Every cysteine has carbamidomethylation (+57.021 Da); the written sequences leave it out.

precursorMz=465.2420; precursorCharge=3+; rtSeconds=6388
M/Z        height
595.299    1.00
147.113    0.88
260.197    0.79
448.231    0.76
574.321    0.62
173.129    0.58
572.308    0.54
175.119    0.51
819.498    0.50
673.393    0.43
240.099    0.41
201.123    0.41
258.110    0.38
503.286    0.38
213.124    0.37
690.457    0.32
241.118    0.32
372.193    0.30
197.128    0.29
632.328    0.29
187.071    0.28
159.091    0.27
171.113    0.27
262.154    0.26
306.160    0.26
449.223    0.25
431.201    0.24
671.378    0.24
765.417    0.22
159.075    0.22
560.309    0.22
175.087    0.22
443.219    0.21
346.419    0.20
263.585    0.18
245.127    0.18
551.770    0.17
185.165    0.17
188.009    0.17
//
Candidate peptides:
* TVELGEAVFWSR | 99%
Modifications: none; Theoretical neutral mass: 1392.7038 Da; Matched intensity: 35%; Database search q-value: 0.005; Protein: Phosphoribosyl-AMP cyclohydrolase (hisI, Q1LIB3); Taxon: Cupriavidus metallidurans
Matched peaks: 159.091 [imm(W)]; 173.129 [a2]; 175.119 [y1]; 201.123 [b2]; 240.099 [internal GEA-H2O]; 245.127 [y2-NH3]; 258.110 [internal GEA]; 262.154 [y2]; 431.201 [y3-NH3]; 448.231 [y3]; 595.299 [y4]

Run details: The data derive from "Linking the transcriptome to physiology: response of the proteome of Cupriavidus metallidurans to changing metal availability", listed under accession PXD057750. organism=Cupriavidus metallidurans CH34. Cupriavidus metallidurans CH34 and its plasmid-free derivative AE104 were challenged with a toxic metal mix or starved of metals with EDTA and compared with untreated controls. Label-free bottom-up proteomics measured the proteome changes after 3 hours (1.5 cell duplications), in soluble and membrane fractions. Recorded for this sample: medium: Tris-buffered mineral salt medium with sodium gluconate. Cleaved with trypsin. Fragmentation: HCD; instrument: Orbitrap Exploris 480.